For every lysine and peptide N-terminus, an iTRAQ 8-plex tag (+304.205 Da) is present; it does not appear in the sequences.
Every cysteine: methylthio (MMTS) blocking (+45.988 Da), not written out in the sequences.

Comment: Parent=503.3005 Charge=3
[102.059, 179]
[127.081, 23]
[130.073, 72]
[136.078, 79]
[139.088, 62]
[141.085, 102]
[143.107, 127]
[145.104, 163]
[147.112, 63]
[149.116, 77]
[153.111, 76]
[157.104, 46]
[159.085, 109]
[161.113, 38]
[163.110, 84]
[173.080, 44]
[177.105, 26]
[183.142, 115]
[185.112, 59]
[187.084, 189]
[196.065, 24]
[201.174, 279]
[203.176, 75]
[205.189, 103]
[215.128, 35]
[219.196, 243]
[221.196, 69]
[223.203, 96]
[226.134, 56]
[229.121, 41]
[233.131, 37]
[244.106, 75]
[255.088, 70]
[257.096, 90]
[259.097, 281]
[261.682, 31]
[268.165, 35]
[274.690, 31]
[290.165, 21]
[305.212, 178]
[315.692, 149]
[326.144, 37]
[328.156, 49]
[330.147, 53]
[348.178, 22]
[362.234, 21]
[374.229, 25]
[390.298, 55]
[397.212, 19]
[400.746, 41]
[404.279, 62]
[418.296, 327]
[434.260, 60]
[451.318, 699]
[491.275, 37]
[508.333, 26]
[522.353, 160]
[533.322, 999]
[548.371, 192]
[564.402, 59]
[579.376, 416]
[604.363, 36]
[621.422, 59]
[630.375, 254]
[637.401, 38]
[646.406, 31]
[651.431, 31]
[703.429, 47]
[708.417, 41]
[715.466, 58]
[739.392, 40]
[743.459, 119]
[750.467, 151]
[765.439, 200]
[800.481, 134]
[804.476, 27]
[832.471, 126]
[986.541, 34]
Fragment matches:
mz,ion
261.68,y2^2+
268.17,internal PLG
305.21,tag ion
390.30,a1
418.30,b1
451.32,y1
522.35,y2
533.32,b2
579.38,y3
630.38,b3
708.42,y4
715.47,a4
743.46,b4
765.44,y5
800.48,b5
986.54,b7
Leading candidate: LDPLGEGAK (confidence 95%)
Mods: only the fixed ones
Share of listed intensity explained: 44%
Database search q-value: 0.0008
Precursor neutral mass: 1506.880 Da
Order not fixed by the main ion series: none

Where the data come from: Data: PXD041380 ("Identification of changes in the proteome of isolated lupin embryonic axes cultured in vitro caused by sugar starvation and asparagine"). Organisms in this study: Lupinus albus and Lupinus mutabilis. The study asks how sugar starvation and asparagine feeding change the proteome of lupin embryonic axes, with a focus on lipid breakdown, peroxisomes and autophagy. Embryonic axes of white lupin and Andean lupin were isolated from imbibed seeds and cultured for 96 h in the dark on Heller medium with or without 60 mM sucrose, each with or without 35 mM asparagine. Proteins were compared by multiplexed iTRAQ labelling in three independent experiments. Recorded for this sample: material: embryonic axes; time: 96 h in vitro culture; medium: Heller medium. Enzyme: trypsin. Tandem mass spectra were obtained on Q Exactive.